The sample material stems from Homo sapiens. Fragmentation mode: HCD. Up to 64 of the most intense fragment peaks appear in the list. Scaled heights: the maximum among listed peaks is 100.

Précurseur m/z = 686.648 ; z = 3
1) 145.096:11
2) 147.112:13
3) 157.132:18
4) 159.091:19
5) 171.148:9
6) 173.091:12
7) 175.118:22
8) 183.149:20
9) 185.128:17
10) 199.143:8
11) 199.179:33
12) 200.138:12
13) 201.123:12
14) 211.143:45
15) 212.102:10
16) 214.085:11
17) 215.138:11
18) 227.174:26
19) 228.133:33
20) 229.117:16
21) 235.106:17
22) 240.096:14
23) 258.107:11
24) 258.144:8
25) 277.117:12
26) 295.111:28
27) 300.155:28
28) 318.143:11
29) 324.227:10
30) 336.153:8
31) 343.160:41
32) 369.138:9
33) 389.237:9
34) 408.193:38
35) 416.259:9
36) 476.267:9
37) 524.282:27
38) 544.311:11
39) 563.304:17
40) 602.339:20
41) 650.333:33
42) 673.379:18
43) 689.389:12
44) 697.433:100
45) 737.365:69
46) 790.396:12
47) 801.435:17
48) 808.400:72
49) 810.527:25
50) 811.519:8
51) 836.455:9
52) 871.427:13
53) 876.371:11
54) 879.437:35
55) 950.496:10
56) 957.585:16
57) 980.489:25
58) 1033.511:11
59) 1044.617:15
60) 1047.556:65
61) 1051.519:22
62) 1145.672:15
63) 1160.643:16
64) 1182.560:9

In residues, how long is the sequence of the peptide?
It has 19 residues.

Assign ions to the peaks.
y1 147.11
y3 389.24
y4 476.27
y5 563.30
y6 650.33
y7 737.37
y8 808.40
y9 879.44
y10 980.49
y11 1051.52
y12 1182.56
b2 228.13
b3 343.16
b7 876.37
y2-18 258.14
y8-18 790.40
y11-18 1033.51
a2 200.14

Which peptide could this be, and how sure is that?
{"[Carbamyl]-ALDFEQEMATAASSSSLEK": 0.99}